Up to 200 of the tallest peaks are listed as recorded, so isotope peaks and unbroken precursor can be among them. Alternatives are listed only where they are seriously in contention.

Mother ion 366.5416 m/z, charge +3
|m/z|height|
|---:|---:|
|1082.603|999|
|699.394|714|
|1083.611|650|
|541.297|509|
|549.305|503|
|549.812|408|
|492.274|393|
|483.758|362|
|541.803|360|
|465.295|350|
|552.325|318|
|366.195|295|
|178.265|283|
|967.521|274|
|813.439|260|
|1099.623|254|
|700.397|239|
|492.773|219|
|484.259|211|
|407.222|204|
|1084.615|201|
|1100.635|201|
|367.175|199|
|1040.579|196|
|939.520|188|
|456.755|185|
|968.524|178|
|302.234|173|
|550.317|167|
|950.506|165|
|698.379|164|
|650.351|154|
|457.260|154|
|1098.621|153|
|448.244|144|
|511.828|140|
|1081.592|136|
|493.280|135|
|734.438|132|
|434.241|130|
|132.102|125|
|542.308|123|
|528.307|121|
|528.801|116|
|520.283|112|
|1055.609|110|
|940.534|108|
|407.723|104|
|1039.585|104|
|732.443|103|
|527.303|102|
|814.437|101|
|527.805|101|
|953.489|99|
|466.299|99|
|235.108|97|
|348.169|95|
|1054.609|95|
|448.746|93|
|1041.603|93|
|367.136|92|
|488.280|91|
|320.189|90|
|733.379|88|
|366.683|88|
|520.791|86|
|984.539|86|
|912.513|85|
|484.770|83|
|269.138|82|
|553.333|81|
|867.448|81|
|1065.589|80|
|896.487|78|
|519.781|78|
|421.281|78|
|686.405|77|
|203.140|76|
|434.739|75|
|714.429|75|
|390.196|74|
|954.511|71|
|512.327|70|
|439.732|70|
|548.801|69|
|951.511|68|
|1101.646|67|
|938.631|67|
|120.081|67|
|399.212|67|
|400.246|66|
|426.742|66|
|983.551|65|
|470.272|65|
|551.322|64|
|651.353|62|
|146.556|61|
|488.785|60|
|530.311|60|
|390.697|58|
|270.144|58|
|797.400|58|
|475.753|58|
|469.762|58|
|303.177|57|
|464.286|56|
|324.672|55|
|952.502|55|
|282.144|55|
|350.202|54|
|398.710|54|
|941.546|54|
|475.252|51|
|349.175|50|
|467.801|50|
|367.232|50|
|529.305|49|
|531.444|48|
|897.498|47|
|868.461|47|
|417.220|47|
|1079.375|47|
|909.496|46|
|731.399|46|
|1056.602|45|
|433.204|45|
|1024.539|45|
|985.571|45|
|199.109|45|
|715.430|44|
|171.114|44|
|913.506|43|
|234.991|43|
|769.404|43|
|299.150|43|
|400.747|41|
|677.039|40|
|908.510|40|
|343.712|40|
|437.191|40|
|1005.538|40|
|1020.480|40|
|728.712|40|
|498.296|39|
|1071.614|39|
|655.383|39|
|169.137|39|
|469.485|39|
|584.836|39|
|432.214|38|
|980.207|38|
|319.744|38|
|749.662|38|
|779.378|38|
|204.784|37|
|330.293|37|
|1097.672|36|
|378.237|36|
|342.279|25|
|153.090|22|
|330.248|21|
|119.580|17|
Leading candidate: KRYSFNVAL - 99%
Mods: none | Molecular formula: C51H80N14O13 | Explained intensity: 33% | Backbone bonds with an ion: 8 of 8 | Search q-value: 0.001 | From protein: Ubiquitin carboxyl-terminal hydrolase 37 (USP37, Q86T82) | Position in protein: 564-572
Labelled peaks: 699.394 -> c5, 492.274 -> c8++, 483.758 -> b8++, 465.295 -> c3, 552.325 -> c4, 813.439 -> c6, 700.397 -> c5 13C, 492.773 -> c8++ 13C, 484.259 -> b8++ 13C, 407.222 -> c6++, 456.755 -> c7++, 302.234 -> c2, 650.351 -> y6, 457.260 -> c7++ 13C, 448.244 -> b7++, 493.280 -> c8++ 13C2, 132.102 -> y1, 407.723 -> c6++ 13C, 814.437 -> c6 13C, 953.489 -> z8, 466.299 -> c3 13C, 235.108 -> int SF, 448.746 -> b7++ 13C, 912.513 -> c7, 553.333 -> c4 13C, 203.140 -> y2, 390.196 -> b6-NH3++, 954.511 -> z8+H, 439.732 -> b7-NH3++, 120.081 -> immonium F, 983.551 -> c8, 551.322 -> c4-H, 651.353 -> y6 13C, 390.697 -> b6-NH3++ 13C, 797.400 -> z7, 475.753 -> b8-NH3++ 13C, 464.286 -> c3-H, 952.502 -> y8-NH3, 350.202 -> c5++, 398.710 -> b6++, 475.252 -> b8-NH3++, 171.114 -> int VA, 779.378 -> b6-NH3

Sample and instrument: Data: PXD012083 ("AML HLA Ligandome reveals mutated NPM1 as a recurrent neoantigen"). The analysed material came from Homo sapiens. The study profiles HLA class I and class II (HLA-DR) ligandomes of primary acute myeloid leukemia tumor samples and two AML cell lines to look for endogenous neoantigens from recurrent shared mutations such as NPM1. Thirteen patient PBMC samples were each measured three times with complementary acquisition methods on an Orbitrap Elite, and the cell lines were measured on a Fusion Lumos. Experimental condition: clinical group: acute myeloid leukemia; extract: HLA-bound peptides (immunoprecipitation). Protease: none. Fragmentation mode: EThcD.